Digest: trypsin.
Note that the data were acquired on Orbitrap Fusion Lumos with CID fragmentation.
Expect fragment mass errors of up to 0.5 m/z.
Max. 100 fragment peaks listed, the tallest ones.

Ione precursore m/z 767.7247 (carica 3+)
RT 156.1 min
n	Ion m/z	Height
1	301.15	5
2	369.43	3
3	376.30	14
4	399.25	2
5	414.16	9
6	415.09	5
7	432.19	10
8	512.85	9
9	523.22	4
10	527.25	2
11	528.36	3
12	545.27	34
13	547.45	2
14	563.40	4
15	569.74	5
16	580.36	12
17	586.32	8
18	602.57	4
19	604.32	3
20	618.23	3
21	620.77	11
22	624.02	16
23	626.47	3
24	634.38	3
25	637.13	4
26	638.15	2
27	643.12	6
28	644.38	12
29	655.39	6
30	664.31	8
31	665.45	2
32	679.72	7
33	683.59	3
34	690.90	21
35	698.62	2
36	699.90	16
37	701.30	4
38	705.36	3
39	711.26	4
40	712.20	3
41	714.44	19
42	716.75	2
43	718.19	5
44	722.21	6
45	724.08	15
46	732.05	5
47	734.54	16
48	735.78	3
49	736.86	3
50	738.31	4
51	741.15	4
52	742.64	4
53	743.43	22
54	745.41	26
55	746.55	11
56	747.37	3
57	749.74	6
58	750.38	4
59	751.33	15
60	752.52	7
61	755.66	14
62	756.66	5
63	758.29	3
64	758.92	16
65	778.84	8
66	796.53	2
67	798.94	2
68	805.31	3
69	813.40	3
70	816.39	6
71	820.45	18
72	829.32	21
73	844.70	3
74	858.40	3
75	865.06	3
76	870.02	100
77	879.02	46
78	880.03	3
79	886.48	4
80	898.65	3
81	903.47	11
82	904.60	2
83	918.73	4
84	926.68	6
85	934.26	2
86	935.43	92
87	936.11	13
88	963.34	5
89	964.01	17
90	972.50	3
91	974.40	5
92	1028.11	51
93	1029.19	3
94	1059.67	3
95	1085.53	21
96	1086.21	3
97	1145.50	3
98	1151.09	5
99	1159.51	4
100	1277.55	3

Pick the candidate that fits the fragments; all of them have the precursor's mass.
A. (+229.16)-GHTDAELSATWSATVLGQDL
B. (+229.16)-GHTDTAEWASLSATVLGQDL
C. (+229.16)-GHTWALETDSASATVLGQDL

Candidate C.

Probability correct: 99%
What each peak is: 432.19 = y4, 545.27 = y5, 644.38 = y6, 745.41 = y7, 816.39 = y8, 903.47 = y9, 974.40 = y10, 1277.55 = y13, 711.26 = b4, 512.85 = b7^2+, 620.77 = b9^2+, 699.90 = b11^2+, 743.43 = b12^2+, 778.84 = b13^2+, 829.32 = b14^2+, 879.02 = b15^2+, 935.43 = b16^2+, 964.01 = b17^2+, 1028.11 = b18^2+, 1085.53 = b19^2+, 414.16 = y4-H2O, 690.90 = b11-H2O^2+, 734.54 = b12-H2O^2+, 820.45 = b14-H2O^2+, 870.02 = b15-H2O^2+, 746.55 = y7 iso1, 904.60 = y9 iso1